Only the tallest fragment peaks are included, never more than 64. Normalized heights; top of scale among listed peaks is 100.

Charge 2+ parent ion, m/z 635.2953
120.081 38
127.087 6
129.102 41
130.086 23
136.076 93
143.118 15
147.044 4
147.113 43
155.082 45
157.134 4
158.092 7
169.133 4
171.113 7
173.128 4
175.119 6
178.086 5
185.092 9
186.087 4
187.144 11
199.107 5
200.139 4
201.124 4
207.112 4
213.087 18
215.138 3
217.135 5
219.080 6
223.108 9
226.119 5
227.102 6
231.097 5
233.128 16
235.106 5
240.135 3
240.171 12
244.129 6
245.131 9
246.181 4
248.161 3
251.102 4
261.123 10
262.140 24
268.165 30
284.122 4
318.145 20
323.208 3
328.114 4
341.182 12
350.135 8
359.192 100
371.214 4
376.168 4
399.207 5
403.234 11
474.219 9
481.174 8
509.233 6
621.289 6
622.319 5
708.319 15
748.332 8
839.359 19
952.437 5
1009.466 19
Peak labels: y1 +K (147.113) | y2 +D (262.140) | y3 +P (359.192) | y4 +D (474.219) | y5 +F (621.289) | y6 +S (708.319) | y7 +M (839.359) | y8 +I (952.437) | y9 +G (1009.466) | b2 +YP (261.123) | b3 +G (318.145) | y1-H2O (129.102) | y1-NH3 (130.086) | y2-H2O (244.129) | y3-H2O (341.182) | a2 (233.128) | internal PG-CO (127.087) | internal GI-CO (143.118) | internal PG (155.082) | internal GI (171.113) | internal DP-CO (185.092) | internal SF-CO (207.112) | internal DP (213.087) | internal IM-CO (217.135) | internal MS (219.080) | internal SF (235.106) | internal IM (245.131) | internal PGI (268.165) | internal DPD (328.114) | internal SFD (350.135) | internal PGIM (399.207) | internal MSFD (481.174) | imm F (120.081) | imm Y (136.076)
Ranked matches:
#1 YPGIMSFDPDK (prob. 99%)
PTMs: none
Theoretical neutral mass: 1268.5747 Da
Explained intensity: 81%
Bond coverage: 9 of 10
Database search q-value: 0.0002
Observed mass: 1268.576 Da
Residues the ladder does not order: Y1-P2

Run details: Protease used: trypsin. Run on Q Exactive.